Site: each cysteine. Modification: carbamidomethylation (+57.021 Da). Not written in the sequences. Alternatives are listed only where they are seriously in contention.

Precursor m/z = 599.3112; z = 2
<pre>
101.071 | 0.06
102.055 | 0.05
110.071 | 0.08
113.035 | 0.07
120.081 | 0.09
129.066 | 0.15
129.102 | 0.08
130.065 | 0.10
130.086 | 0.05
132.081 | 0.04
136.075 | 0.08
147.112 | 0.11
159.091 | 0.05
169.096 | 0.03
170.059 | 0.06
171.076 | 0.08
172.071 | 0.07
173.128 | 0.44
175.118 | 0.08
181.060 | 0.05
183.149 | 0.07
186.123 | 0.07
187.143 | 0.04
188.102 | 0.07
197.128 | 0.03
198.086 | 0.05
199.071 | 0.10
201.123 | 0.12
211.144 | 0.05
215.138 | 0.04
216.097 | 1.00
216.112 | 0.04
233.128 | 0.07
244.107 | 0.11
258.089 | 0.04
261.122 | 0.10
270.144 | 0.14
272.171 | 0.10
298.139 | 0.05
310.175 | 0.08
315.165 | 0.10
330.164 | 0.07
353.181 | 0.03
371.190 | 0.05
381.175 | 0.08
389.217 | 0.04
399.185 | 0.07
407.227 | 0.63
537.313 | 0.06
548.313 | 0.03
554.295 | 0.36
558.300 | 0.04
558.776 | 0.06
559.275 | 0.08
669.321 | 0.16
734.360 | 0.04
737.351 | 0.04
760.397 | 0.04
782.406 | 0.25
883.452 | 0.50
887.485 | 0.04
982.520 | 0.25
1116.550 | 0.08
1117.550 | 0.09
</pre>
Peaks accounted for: y1 +K 147.112 | y2 +Y 310.175 | y3 +P 407.227 | y4 +F 554.295 | y5 +D 669.321 | y6 +L 782.406 | y7 +T 883.452 | y8 +V 982.520 | b2 +TN 216.097 | b3 +V 315.165 | y1-H2O 129.102 | y1-NH3 130.086 | y3-H2O 389.217 | b2-H2O 198.086 | b2-NH3 199.071 | b3-NH3 298.139 | b4-NH3 399.185 | a2 188.102 | internal VT-CO 173.128 | internal TL-CO 187.143 | internal TL-H2O 197.128 | internal VT 201.123 | internal TL 215.138 | internal PY-CO 233.128 | internal PY 261.122 | internal TLD 330.164 | F immonium 120.081 | Y immonium 136.075
Candidate: TNVTLDFPYK
Certainty: 0.99
Mods: none | Formula: C56H84N12O17 | Precursor error: +0.1 ppm | Matched intensity: 68% | Protein match: Chloride intracellular channel exc-4-like (LOC116305270, A0A6P8IYY3) | Position in protein: 55-64 | Order not shown by the fragments: T1-N2

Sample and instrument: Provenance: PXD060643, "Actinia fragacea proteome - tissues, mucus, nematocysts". Organism of origin: Actinia fragacea. The sample: material: nematocysts; extract: SDT buffer protein extract, trypsin digest. The enzyme used for digestion was trypsin. Which instrument? Q Exactive HF.